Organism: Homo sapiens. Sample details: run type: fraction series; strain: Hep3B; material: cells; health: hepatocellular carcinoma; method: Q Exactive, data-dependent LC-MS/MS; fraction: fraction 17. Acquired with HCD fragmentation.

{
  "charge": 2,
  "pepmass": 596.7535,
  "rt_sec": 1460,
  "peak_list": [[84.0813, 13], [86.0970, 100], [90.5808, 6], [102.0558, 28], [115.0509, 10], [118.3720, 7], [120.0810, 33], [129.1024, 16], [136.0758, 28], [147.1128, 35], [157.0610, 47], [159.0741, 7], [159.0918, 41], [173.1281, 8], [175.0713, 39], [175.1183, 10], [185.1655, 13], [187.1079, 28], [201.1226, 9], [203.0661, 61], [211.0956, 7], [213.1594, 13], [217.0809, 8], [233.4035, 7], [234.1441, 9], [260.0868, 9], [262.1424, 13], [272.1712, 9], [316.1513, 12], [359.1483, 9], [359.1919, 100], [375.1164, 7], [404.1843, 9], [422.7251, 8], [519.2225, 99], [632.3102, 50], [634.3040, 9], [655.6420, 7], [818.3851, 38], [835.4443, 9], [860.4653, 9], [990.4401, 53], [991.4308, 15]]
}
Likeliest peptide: SDGDWIC(+57.02)PDK, 0.99
Calculated mass: 1191.4866 Da
Precursor error: +4.9 ppm
Explained intensity: 64%
Bonds covered: 8 of 9
Protein's organism: Homo sapiens
Precursor neutral mass: 1191.492 Da
Residues whose order the peaks leave open: S1-D2
Peak labels:
m/z 84.0813: imm. K-NH3
m/z 86.0970: imm. L/I
m/z 129.1024: y1-H2O
m/z 147.1128: y1
m/z 159.0918: imm. W
m/z 175.0713: a2
m/z 203.0661: b2
m/z 260.0868: b3
m/z 262.1424: y2
m/z 359.1919: y3
m/z 375.1164: b4
m/z 519.2225: y4
m/z 632.3102: y5
m/z 818.3851: y6
m/z 990.4401: y8